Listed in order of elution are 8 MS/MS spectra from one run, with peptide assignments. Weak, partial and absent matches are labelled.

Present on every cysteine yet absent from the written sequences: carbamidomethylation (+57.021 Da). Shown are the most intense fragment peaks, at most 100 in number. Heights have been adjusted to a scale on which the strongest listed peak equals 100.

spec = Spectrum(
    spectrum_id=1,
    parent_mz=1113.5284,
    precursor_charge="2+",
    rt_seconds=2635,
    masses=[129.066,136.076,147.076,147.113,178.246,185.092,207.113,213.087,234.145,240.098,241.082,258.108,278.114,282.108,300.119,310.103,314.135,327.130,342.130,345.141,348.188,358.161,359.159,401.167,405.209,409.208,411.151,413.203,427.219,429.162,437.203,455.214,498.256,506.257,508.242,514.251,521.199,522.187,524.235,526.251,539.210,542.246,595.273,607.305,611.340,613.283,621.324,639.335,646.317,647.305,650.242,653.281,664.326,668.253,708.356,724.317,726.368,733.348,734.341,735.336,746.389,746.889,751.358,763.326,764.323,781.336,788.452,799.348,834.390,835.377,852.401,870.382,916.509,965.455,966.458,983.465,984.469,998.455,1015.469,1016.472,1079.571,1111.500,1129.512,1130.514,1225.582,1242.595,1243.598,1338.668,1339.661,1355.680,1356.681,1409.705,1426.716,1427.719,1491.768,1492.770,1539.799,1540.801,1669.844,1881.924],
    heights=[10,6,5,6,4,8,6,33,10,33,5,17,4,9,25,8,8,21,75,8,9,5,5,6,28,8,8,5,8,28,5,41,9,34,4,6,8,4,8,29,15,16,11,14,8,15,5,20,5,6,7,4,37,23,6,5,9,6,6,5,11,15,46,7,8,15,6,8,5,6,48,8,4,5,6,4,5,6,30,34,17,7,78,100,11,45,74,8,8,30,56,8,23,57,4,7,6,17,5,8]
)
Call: EQSPDELALINYTSGTTGNSK via the M+1 peak (0.90)
Matched intensity: 79%
Backbone bonds with an ion: 17 of 20
Precursor neutral mass: 2225.042 Da (M+1 peak)
Stretches of unproven order: E1-Q2, P4-E6
Peak annotations:
m/z 1130.514: y(11) 13C
m/z 1129.512: y(11)
m/z 342.130: int PDE
m/z 1243.598: y(12) 13C
m/z 1427.719: y(14) 13C
m/z 1356.681: y(13) 13C
m/z 852.401: y(9)
m/z 751.358: y(8)
m/z 1242.595: y(12)
m/z 455.214: int PDEL
m/z 664.326: y(7)
m/z 1016.472: y(10) 13C
m/z 506.257: y(5)
m/z 213.087: int PD
m/z 240.098: b(2)-H2O
m/z 1355.680: y(13)
m/z 1015.469: y(10)
m/z 526.251: int PDELA
m/z 405.209: y(4)
m/z 429.162: int SPDE
m/z 300.119: int SPD
m/z 668.253: b(6)-H2O
m/z 1426.716: y(14)
m/z 327.130: b(3)-H2O
m/z 639.335: int PDELAL
m/z 1540.801: y(15) 13C
m/z 258.108: b(2)
m/z 613.283: y(12)-NH3²⁺
m/z 781.336: b(7)-H2O
m/z 539.210: b(5)-H2O
m/z 607.305: y(6)
m/z 234.145: y(2)
m/z 348.188: y(3)
m/z 282.108: int SPD-H2O
m/z 870.382: b(8)
m/z 185.092: int SP
m/z 345.141: b(3)
m/z 799.348: b(7)
m/z 1111.500: y(11)-H2O
m/z 966.458: b(9)-H2O 13C
m/z 835.377: y(9)-NH3
m/z 1539.799: y(15)
m/z 733.348: y(8)-H2O
m/z 136.076: immonium Y
m/z 147.113: y(1)
m/z 647.305: y(7)-NH3
m/z 358.161: int DEL
m/z 646.317: y(7)-H2O
m/z 984.469: b(9) 13C
m/z 834.390: y(9)-H2O
m/z 241.082: b(2)-NH3
m/z 965.455: b(9)-H2O
m/z 983.465: b(9)
m/z 278.114: int NY
m/z 508.242: y(10)²⁺

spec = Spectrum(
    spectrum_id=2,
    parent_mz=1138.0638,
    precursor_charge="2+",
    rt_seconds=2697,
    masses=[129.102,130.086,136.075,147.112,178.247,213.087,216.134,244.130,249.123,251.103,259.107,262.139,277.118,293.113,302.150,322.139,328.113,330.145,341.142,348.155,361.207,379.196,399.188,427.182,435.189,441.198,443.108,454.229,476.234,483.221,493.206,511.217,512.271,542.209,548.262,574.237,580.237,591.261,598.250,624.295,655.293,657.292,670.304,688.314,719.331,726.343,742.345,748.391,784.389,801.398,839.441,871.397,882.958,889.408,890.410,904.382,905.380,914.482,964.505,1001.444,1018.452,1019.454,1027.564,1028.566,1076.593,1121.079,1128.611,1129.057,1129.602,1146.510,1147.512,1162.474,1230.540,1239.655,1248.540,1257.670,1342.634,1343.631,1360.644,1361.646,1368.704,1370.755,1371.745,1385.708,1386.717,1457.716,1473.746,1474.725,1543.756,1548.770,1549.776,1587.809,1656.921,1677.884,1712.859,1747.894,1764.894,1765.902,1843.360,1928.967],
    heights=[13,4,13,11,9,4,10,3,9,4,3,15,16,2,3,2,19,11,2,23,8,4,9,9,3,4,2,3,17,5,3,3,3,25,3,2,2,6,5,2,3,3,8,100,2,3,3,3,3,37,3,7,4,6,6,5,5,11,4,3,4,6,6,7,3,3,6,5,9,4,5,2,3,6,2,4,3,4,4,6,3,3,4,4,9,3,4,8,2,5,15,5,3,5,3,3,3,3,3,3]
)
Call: EFAYSKYEQ[Deamidated]TLILPDDVDK (0.85); alternatively EFAYSKYEQTLILPDDVDK via the M+1 peak (0.05)
The 1 Da shift has two readings: isotope or deamidation.
Matched intensity: 75%
Backbone bonds with an ion: 17 of 18
Precursor neutral mass: 2274.113 Da
Stretches of unproven order: E1-F2
Peak annotations for the leading candidate:
m/z 688.314: y(6)
m/z 801.398: y(7)
m/z 542.209: int PDDVD
m/z 348.155: b(3)
m/z 328.113: int PDD
m/z 476.234: y(4)
m/z 277.118: b(2)
m/z 1549.776: y(13)
m/z 262.139: y(2)
m/z 136.075: immonium Y
m/z 129.102: y(1)-H2O
m/z 147.112: y(1)
m/z 914.482: y(8)
m/z 330.145: b(3)-H2O
m/z 216.134: int SK
m/z 427.182: int PDDV
m/z 249.123: a(2)
m/z 670.304: y(6)-H2O
m/z 361.207: y(3)
m/z 1474.725: b(12)
m/z 1028.566: y(9) 13C
m/z 871.397: b(7)-H2O
m/z 591.261: y(5)
m/z 1128.611: y(10)
m/z 890.410: b(7) 13C
m/z 889.408: b(7)
m/z 1027.564: y(9)
m/z 1239.655: y(11)-H2O
m/z 483.221: a(4)
m/z 1587.809: b(13)
m/z 1129.057: parent-H2O²⁺
m/z 598.250: b(5)
m/z 1257.670: y(11)
m/z 441.198: int LPDD
m/z 1018.452: b(8)
m/z 251.103: int YS
m/z 213.087: int PD
m/z 882.958: y(15)²⁺
m/z 130.086: y(1)-NH3
m/z 379.196: int YSK
m/z 1230.540: b(10)-H2O
m/z 1765.902: y(15) 13C
m/z 511.217: b(4)
m/z 726.343: b(6)
m/z 1368.704: y(12)-H2O
m/z 259.107: b(2)-H2O
m/z 1764.894: y(15)
m/z 839.441: y(14)²⁺
m/z 493.206: b(4)-H2O
m/z 244.130: y(2)-H2O
m/z 293.113: int YE
m/z 574.237: y(5)-NH3
m/z 1248.540: b(10)
m/z 580.237: b(5)-H2O
m/z 322.139: int AYS

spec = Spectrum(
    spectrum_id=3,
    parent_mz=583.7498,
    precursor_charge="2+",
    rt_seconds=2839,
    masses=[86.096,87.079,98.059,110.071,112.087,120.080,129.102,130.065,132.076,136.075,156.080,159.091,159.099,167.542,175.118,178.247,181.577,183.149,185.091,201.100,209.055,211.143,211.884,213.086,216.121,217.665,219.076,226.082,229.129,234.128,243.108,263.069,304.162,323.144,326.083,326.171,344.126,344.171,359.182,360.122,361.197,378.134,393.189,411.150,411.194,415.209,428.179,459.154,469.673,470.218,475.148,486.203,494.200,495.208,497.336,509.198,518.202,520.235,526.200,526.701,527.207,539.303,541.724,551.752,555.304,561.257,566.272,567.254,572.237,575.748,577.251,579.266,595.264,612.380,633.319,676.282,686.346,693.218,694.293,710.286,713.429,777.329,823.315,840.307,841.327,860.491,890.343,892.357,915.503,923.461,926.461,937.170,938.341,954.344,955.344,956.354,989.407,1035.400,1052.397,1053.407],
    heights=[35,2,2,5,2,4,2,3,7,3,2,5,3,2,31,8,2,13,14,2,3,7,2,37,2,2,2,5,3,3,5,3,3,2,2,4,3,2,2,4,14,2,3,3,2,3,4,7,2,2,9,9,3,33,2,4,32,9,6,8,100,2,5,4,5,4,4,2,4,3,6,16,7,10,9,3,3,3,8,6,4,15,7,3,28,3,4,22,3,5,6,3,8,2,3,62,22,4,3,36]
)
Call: IPDM[Oxidation]DW[Dioxidation]WR (0.90)
Matched intensity: 69%
Backbone bonds with an ion: 7 of 7
Precursor neutral mass: 1165.485 Da
Stretches of unproven order: none
Peak annotations:
m/z 527.207: y(7)²⁺
m/z 956.354: y(6)
m/z 213.086: int PD
m/z 1053.407: y(7)
m/z 86.096: immonium L/I
m/z 495.208: y(7)-CH4SO²⁺
m/z 518.202: y(7)-H2O²⁺
m/z 175.118: y(1)
m/z 841.327: y(5)
m/z 892.357: y(6)-CH4SO
m/z 989.407: y(7)-CH4SO
m/z 579.266: y(3)
m/z 777.329: y(5)-CH4SO
m/z 361.197: y(2)
m/z 185.091: int PD-CO
m/z 183.149: a(2)
m/z 475.148: int PDM[Oxidation]D
m/z 938.341: y(6)-H2O
m/z 694.293: y(4)
m/z 211.143: b(2)
m/z 823.315: y(5)-H2O
m/z 159.091: immonium W
m/z 1035.400: y(7)-H2O
m/z 551.752: parent-CH4SO²⁺
m/z 561.257: y(3)-H2O
m/z 360.122: int PDM[Oxidation]
m/z 326.171: b(3)
m/z 263.069: int DM[Oxidation]
m/z 693.218: int PDM[Oxidation]DW[Dioxidation]
m/z 676.282: y(4)-H2O
m/z 112.087: immonium R-NH3
m/z 344.171: y(2)-NH3
m/z 469.673: y(6)-H2O²⁺

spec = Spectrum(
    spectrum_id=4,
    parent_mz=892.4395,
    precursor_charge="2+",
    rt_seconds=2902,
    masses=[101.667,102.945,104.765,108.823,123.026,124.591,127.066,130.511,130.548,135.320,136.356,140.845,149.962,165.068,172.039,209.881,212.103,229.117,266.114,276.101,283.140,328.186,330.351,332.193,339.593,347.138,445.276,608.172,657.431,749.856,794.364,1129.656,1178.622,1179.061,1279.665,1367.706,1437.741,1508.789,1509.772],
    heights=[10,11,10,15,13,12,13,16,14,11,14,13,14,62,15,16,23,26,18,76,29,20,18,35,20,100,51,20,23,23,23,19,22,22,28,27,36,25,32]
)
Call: M[Oxidation]QAASTFMQDLVLNAK (0.90)
Matched intensity: 51%
Backbone bonds with an ion: 7 of 15
Precursor neutral mass: 1782.864 Da
Stretches of unproven order: M1-Q2, A4-S5, F7-D10, L11-V12, N14-K16
Peak annotations:
m/z 347.138: b(3)
m/z 276.101: b(2)
m/z 445.276: y(4)
m/z 1437.741: y(13)
m/z 332.193: y(3)
m/z 283.140: b(3)-CH4SO
m/z 1279.665: y(11)
m/z 229.117: int DL
m/z 1508.789: y(14)
m/z 657.431: y(6)
m/z 212.103: b(2)-CH4SO
m/z 1178.622: y(10)
m/z 328.186: int DLV

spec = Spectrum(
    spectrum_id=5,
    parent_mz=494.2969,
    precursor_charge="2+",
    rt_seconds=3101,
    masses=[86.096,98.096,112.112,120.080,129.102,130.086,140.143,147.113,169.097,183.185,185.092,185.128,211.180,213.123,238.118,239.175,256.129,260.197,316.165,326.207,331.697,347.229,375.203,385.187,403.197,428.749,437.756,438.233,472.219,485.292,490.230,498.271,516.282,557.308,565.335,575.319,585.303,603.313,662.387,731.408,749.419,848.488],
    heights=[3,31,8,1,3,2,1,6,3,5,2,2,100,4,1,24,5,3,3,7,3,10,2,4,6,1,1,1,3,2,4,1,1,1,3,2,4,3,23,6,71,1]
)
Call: [Delta:H(2)C(2)]-LVSPAFSLK (0.85)
Matched intensity: 81%
Backbone bonds with an ion: 7 of 8
Precursor neutral mass: 986.579 Da
Stretches of unproven order: A5-F6
Peak annotations:
m/z 211.180: a(2)
m/z 749.419: y(7)
m/z 239.175: b(2)
m/z 662.387: y(6)
m/z 347.229: y(3)
m/z 112.112: a(1)
m/z 326.207: b(3)
m/z 731.408: y(7)-H2O
m/z 403.197: int SPAF
m/z 147.113: y(1)
m/z 256.129: int SPA
m/z 565.335: y(5)
m/z 331.697: y(6)²⁺
m/z 129.102: y(1)-H2O
m/z 86.096: immonium L/I
m/z 260.197: y(2)
m/z 316.165: int PAF
m/z 169.097: int PA
m/z 130.086: y(1)-NH3
m/z 485.292: parent-H2O²⁺
m/z 185.092: int SP
m/z 120.080: immonium F
m/z 516.282: int PAFSL
m/z 238.118: int SPA-H2O
m/z 848.488: y(8)

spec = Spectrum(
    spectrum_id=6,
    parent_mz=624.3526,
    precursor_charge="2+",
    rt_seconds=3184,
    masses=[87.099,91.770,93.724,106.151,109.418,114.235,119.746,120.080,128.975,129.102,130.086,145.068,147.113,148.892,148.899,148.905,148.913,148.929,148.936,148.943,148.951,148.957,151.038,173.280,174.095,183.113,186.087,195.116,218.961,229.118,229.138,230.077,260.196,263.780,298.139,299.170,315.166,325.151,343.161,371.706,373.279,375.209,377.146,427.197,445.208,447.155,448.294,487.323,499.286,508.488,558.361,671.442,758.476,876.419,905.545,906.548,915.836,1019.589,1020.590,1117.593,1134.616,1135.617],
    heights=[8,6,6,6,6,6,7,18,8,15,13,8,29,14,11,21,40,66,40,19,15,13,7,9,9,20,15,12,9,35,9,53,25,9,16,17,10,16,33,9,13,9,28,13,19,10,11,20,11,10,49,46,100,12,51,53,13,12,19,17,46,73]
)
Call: LN[Deamidated]NFSIANLLK (0.99)
Matched intensity: 54%
Backbone bonds with an ion: 10 of 10
Precursor neutral mass: 1246.691 Da
Stretches of unproven order: none
Peak annotations:
m/z 758.476: y(7)
m/z 230.077: int N[Deamidated]N
m/z 906.548: y(8) 13C
m/z 905.545: y(8)
m/z 558.361: y(5)
m/z 1134.616: y(10)
m/z 671.442: y(6)
m/z 229.118: b(2)
m/z 343.161: b(3)
m/z 147.113: y(1)
m/z 377.146: int N[Deamidated]NF
m/z 260.196: y(2)
m/z 487.323: y(4)
m/z 120.080: immonium F
m/z 299.170: int IAN
m/z 1117.593: y(10)-NH3
m/z 325.151: b(3)-H2O
m/z 186.087: int AN
m/z 129.102: y(1)-H2O
m/z 373.279: y(3)
m/z 130.086: y(1)-NH3
m/z 1019.589: y(9)
m/z 315.166: a(3)

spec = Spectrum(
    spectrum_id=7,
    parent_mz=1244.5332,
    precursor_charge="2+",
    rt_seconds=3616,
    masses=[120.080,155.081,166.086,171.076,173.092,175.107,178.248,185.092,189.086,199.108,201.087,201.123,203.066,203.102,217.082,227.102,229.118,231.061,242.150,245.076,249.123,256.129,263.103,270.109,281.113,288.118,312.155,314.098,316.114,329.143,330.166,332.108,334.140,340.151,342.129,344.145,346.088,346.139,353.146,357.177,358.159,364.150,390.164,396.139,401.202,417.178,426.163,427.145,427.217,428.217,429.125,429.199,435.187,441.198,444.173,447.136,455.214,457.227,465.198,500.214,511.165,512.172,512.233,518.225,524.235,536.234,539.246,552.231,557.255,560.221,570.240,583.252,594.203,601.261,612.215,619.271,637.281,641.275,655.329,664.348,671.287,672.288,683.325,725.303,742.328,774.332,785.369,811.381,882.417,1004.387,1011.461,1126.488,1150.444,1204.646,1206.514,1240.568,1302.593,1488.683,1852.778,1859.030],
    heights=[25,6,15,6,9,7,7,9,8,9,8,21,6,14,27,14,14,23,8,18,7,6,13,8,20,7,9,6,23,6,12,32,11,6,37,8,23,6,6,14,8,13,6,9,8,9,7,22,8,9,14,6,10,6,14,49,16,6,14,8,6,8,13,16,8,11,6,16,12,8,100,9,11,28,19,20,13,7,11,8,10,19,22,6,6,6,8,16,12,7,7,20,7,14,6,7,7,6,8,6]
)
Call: TTFDATPEDLDIQAEDITDDDF via the M+1 peak (0.99)
Matched intensity: 19%
Backbone bonds with an ion: 11 of 21
Precursor neutral mass: 2487.052 Da (M+1 peak)
Stretches of unproven order: F3-D4, P7-D11, I12-D16
Peak annotations:
m/z 120.080: immonium F
m/z 619.271: b(6)-H2O
m/z 281.113: y(2)
m/z 612.215: y(5)
m/z 518.225: b(5)-H2O
m/z 166.086: y(1)
m/z 465.198: b(4)
m/z 203.102: b(2)
m/z 637.281: b(6)
m/z 263.103: y(2)-H2O
m/z 594.203: y(5)-H2O
m/z 536.234: b(5)
m/z 185.092: b(2)-H2O
m/z 396.139: y(3)
m/z 512.172: y(4) 13C
m/z 1150.444: y(10)-H2O
m/z 175.107: a(2)
m/z 1206.514: b(11)
m/z 511.165: y(4)
m/z 725.303: y(6)

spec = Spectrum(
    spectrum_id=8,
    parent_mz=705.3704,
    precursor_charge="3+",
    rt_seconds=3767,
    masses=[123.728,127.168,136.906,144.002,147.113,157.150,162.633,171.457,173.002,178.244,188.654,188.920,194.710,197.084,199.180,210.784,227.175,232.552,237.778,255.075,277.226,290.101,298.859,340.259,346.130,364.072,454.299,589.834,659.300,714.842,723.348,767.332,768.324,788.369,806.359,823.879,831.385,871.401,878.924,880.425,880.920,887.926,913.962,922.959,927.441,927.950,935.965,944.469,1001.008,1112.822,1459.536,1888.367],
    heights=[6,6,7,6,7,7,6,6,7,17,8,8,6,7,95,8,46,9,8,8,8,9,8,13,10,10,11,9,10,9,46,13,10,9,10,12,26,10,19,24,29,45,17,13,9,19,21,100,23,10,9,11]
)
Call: LILLSEPQFWFNLNTLK with a calcium ion in place of two protons (+37.947 Da); the site is not settled (0.30)
Precursor neutral mass: 2113.089 Da
Peak annotations:
m/z 944.469: y(15)²⁺
m/z 199.180: a(2)
m/z 227.175: b(2)
m/z 887.926: y(14)²⁺
m/z 831.385: y(13)²⁺
m/z 1001.008: y(16)²⁺
m/z 878.924: y(14)-H2O²⁺
m/z 340.259: b(3)
m/z 147.113: y(1)

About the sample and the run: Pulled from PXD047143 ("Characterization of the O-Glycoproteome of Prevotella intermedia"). The sample originates from Prevotella intermedia ATCC 25611 = DSM 20706. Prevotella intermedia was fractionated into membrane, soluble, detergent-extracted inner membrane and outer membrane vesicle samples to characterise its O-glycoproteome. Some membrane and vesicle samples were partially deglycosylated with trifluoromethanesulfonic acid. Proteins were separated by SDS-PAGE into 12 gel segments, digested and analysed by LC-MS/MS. Sample details: strain: ATCC 25611. Enzymatic digestion was performed using trypsin. Mass spectrometer used: Orbitrap Fusion Lumos.